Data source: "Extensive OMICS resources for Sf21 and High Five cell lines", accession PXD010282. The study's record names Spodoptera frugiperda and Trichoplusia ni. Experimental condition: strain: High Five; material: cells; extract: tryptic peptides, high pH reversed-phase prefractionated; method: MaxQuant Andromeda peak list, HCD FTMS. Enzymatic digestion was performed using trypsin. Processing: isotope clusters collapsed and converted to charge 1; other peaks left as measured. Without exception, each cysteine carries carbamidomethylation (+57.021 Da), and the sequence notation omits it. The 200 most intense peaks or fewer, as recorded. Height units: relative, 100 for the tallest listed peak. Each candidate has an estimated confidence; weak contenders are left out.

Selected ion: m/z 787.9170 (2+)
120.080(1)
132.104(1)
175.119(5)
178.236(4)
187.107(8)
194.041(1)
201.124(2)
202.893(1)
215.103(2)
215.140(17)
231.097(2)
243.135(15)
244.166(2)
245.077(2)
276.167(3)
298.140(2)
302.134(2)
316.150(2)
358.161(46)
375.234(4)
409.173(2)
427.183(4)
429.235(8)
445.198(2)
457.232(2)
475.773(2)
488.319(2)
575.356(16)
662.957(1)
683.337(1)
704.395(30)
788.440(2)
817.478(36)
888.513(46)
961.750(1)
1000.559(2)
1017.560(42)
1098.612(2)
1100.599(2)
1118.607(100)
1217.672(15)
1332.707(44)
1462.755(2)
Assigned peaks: 175.119 y1 +R | 276.167 y2 +T | 375.234 y3 +V | 488.319 y4 +L | 575.356 y5 +S | 704.395 y6 +E | 817.478 y7 +L | 888.513 y8 +A | 1017.560 y9 +E | 1118.607 y10 +T | 1217.672 y11 +V | 1332.707 y12 +D | 243.135 b2 +LE | 358.161 b3 +D | 457.232 b4 +V | 1100.599 y10-H2O | 215.140 a2 | 429.235 a4 | 187.107 internal DV-CO | 201.124 internal VT | 215.103 internal DV | 231.097 internal TE | 245.077 internal ED | 298.140 internal DVT-H2O | 302.134 internal TEA | 316.150 internal DVT
Best hit: LEDVTEALESLVTR
Assignment confidence: 99%
Mods: none | Precursor error: -0.3 ppm | Intensity explained: 93% | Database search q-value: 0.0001 | Taxon: Trichoplusia ni